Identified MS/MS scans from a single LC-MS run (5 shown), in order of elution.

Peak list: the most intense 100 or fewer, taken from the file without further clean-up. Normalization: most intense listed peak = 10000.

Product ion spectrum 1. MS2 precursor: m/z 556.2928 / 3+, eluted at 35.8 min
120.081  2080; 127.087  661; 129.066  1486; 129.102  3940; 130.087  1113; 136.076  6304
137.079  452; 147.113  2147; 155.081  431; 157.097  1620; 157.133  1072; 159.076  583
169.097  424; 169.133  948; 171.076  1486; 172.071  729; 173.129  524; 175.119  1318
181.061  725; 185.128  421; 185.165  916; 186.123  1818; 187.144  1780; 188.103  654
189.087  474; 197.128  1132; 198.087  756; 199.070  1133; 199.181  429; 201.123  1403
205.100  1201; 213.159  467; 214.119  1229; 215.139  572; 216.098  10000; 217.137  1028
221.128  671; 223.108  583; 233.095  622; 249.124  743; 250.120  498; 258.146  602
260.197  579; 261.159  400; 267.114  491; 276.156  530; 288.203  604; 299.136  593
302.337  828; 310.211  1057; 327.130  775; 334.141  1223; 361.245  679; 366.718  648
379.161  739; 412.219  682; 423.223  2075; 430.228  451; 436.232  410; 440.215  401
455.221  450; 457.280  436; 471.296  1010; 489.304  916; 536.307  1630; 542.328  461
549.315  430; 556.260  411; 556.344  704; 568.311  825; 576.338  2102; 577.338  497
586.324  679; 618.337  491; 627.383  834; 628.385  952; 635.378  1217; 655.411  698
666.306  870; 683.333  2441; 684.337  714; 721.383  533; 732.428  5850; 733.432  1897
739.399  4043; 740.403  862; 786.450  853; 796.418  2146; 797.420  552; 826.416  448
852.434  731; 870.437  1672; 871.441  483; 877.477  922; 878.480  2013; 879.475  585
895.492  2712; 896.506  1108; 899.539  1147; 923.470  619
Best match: DLKPDNIMYSGATLK via the M+1 peak (near certain)
Fragment assignments:
y1-H2O	129.10
y1-NH3	130.09
imm(Y)	136.08
imm(Y) iso1	137.08
y1	147.11
internal SGA-H2O	198.09
a2	201.12
internal SGA	216.10
y2	260.20
internal PDN	327.13
y3	361.25
internal YSGA	379.16
internal PDNI	440.22
b8-H2O^2	455.22
y5-H2O	471.30
y5	489.30
y6	576.34
y6 iso1	577.34
b6-NH3	666.31
b6	683.33
b6 iso1	684.34
y7-H2O	721.38
y7	739.40
y7 iso1	740.40
b7	796.42
b7 iso1	797.42
y8-H2O	852.43
y8	870.44
y8 iso1	871.44

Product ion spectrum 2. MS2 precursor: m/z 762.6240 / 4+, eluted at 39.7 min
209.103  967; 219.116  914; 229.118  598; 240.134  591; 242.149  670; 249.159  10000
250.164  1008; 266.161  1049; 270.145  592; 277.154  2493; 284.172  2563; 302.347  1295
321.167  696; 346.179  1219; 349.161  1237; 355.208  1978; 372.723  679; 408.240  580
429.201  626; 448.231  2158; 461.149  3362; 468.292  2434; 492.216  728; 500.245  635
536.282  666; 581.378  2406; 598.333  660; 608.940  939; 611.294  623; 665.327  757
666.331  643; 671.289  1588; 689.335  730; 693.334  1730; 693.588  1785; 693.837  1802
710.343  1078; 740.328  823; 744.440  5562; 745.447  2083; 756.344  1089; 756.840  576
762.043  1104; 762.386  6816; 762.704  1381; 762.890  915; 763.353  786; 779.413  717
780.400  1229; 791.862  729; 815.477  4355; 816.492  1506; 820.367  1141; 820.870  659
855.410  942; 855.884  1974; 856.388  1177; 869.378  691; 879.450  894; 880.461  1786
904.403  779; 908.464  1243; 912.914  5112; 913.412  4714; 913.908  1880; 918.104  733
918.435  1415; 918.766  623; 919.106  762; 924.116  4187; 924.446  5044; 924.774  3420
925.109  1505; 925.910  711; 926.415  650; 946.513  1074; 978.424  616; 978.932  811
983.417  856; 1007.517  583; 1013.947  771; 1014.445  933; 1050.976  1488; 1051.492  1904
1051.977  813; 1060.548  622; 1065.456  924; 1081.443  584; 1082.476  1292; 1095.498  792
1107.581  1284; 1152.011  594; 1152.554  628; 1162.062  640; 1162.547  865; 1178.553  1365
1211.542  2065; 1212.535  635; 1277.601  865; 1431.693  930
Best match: YLPGGHVYEENVEKGDAGANMAYLLAHK via the M+1 peak (very likely)
Fragment assignments:
a2	249.16
a2 iso1	250.16
y2-H2O	266.16
b2	277.15
y2	284.17
internal PGGH	349.16
y3	355.21
y6^2	372.72
y7^2	408.24
internal PGGHV	448.23
y4	468.29
y5	581.38
internal PGGHVY	611.29
y26^4	693.33
y26^4 iso1	693.59
y26^4 iso2	693.84
y6	744.44
y6 iso1	745.45
y15^2	780.40
y7	815.48
y26^3	924.12
y26^3 iso1	924.45
y26^3 iso2	924.77
y26^3 iso3	925.11
y8	946.51
b20^2	1050.98
y9	1060.55
b22^2	1152.01
y21^2	1162.06
y14	1431.69

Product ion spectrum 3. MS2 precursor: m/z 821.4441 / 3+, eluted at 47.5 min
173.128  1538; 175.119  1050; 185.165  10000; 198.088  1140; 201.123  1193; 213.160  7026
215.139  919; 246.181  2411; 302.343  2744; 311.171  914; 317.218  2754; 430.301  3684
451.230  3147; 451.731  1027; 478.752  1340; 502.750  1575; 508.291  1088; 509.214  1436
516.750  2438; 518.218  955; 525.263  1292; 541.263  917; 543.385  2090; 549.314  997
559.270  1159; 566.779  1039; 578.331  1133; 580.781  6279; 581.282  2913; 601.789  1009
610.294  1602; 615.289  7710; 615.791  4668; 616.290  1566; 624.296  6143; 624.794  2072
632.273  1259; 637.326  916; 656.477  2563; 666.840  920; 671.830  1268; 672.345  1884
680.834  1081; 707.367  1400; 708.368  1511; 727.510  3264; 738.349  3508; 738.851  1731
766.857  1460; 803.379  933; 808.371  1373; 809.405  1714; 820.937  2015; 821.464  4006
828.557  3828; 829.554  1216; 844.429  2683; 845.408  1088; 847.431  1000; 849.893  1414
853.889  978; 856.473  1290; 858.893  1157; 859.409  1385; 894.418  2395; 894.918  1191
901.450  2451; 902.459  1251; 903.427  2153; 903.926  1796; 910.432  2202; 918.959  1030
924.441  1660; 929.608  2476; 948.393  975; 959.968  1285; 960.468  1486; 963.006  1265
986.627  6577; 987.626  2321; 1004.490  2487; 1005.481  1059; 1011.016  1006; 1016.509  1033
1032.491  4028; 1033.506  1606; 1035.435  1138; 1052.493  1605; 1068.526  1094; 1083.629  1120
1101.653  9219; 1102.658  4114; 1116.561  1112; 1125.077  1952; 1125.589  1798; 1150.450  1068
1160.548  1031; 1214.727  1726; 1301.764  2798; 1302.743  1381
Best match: VLLDHEHGMQSLDGTTALILAVK via the M+1 peak (near certain)
Fragment assignments:
internal SL-CO	173.13
a2	185.17
internal SL	201.12
b2	213.16
y2	246.18
y3	317.22
y4	430.30
b8^2	451.23
b8^2 iso1	451.73
b9^2	516.75
y5	543.39
b5	578.33
b10^2	580.78
b10^2 iso1	581.28
b11-H2O^2	615.29
b11-H2O^2 iso1	615.79
b11-H2O^2 iso2	616.29
b11^2	624.30
b11^2 iso1	624.79
y6	656.48
b12-H2O^2	671.83
b12^2	680.83
b6	707.37
b6 iso1	708.37
y7	727.51
b13^2	738.35
b13^2 iso1	738.85
b14^2	766.86
b15-H2O^2	808.37
y8	828.56
y8 iso1	829.55
b7	844.43
b16-H2O^2	858.89
b17-H2O^2	894.42
b17-H2O^2 iso1	894.92
b8	901.45
b8 iso1	902.46
b17^2	903.43
b17^2 iso1	903.93
y9	929.61
b18^2	959.97
b18^2 iso1	960.47
y10	986.63
y10 iso1	987.63
a9	1004.49
y19^2	1011.02
b19^2	1016.51
b9	1032.49
y20^2	1068.53
y11-H2O	1083.63
y11	1101.65
y11 iso1	1102.66
y21-NH3^2	1116.56
y21^2	1125.08
b10	1160.55
y12	1214.73
y13	1301.76

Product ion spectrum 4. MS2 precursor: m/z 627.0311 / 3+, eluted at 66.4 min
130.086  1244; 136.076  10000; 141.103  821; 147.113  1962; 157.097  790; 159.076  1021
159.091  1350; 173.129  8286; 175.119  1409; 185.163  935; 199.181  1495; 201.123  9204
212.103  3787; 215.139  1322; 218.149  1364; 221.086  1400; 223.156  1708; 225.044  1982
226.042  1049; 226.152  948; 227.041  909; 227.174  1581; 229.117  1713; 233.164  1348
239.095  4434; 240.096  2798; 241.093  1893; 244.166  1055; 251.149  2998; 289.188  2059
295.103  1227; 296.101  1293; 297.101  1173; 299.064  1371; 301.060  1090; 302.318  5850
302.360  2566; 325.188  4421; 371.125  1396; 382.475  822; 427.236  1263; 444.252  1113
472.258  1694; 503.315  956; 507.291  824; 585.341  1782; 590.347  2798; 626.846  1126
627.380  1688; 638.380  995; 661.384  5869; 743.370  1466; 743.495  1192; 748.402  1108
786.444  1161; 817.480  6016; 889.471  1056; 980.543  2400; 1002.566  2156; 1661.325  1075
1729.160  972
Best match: SLLPNLFLYGVASTIAAK via the M+1 peak (near certain)
Fragment assignments:
y1-NH3	130.09
imm(Y)	136.08
y1	147.11
internal GV	157.10
internal AS	159.08
a2	173.13
internal LL-CO	199.18
b2	201.12
internal PN	212.10
internal TI	215.14
y2	218.15
internal LL	227.17
y3	289.19
internal LPN	325.19
internal PNLF	472.26
y5	503.32
b5-H2O	507.29
internal PNLFL	585.34
y6	590.35
b6	638.38
y7	661.38
internal PNLFLY	748.40
y9	817.48
y10	980.54

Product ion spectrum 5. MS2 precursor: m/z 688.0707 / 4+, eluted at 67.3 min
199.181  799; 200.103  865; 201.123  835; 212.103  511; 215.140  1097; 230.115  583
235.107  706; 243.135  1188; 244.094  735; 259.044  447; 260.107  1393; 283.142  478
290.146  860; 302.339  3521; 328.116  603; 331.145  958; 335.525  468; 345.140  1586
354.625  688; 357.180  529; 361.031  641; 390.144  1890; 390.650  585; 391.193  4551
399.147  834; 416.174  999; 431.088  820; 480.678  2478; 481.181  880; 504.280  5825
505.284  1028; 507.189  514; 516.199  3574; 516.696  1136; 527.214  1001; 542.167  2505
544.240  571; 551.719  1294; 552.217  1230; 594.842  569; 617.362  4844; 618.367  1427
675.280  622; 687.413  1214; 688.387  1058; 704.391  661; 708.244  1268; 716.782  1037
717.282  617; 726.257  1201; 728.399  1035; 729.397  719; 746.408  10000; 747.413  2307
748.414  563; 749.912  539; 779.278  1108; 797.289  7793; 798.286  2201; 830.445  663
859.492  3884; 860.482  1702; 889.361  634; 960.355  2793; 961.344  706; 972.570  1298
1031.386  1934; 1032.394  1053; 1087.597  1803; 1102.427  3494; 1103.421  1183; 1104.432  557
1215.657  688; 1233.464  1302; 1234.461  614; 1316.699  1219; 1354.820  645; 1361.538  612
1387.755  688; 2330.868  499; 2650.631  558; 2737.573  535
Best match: HC(cam)DEPSAYAAMQATQDLIEIITDR via the M+1 peak (near certain)
Fragment assignments:
internal QA	200.10
internal TQ-H2O	212.10
internal IT	215.14
internal TQ	230.12
internal AY	235.11
internal IE	243.14
internal QD	244.09
internal MQ	260.11
y2	290.15
internal AMQ	331.15
internal TQD	345.14
b6-H2O^2	354.63
b7-H2O^2	390.14
b7-H2O^2 iso1	390.65
y3	391.19
b7^2	399.15
internal ATQD	416.17
b8^2	480.68
b8^2 iso1	481.18
y4	504.28
y4 iso1	505.28
b9-H2O^2	507.19
b9^2	516.20
b9^2 iso1	516.70
b4	542.17
b10^2	551.72
b10^2 iso1	552.22
y5	617.36
y5 iso1	618.37
b6-H2O	708.24
b13^2	716.78
b13^2 iso1	717.28
b6	726.26
y6-H2O	728.40
y6-H2O iso1	729.40
y6	746.41
y6 iso1	747.41
y6 iso2	748.41
b7-H2O	779.28
b7	797.29
b7 iso1	798.29
y7	859.49
b8	960.36
y8	972.57
b9	1031.39
b9 iso1	1032.39
y9	1087.60
b10	1102.43
b10 iso1	1103.42
b10 iso2	1104.43
y10	1215.66
b11	1233.46
b11 iso1	1234.46
y11	1316.70
b12	1361.54
y12	1387.76

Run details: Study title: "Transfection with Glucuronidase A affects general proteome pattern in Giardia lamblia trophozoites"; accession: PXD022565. The sample was prepared from Giardia duodenalis assemblage B. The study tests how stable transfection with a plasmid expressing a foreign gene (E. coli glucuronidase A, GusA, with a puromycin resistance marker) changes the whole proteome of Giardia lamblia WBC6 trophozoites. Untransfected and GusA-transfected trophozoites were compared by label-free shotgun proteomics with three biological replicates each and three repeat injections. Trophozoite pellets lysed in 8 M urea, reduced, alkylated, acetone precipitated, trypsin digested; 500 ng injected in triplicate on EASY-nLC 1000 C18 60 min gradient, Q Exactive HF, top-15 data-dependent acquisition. The sample: strain: WBC6; material: trophozoites; genotype: wild type (untransfected); medium: modified TYI-S-33. The proteins underwent trypsin digestion. The fragmentation method was HCD, and the measurements were made on Q Exactive HF.